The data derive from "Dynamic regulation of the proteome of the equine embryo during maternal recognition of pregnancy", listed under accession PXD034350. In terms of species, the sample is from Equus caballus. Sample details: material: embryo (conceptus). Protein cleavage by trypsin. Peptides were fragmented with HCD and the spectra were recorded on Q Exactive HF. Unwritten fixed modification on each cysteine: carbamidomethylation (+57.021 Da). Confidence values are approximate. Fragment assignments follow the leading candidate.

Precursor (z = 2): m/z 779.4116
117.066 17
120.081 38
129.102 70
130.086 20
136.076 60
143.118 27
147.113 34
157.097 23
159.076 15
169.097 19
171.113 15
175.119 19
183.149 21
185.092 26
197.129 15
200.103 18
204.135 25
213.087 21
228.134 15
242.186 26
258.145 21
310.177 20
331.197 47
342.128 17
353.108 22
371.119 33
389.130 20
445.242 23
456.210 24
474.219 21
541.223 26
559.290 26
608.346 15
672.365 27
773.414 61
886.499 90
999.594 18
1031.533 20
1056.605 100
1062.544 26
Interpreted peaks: 147.113 (y(1)) | 331.197 (y(3)) | 445.242 (y(4)) | 672.365 (y(6)) | 773.414 (y(7)) | 886.499 (y(8)) | 1056.605 (y(10)) | 389.130 (b(4)) | 129.102 (y(1)-18) | 130.086 (y(1)-17) | 371.119 (b(4)-18) | 541.223 (b(6)-18) | 143.118 (GI-28 internal) | 157.097 (PS-28 internal) | 171.113 (GI internal) | 185.092 (PS internal) | 228.134 (LN internal) | 258.145 (SGI internal)
Sequence: EDSGIGILTLNNPSK
Reliability: 0.99
Monoisotopic mass: 1556.8046 Da
Matched intensity: 57%
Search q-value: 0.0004
Neutral mass: 1556.809 Da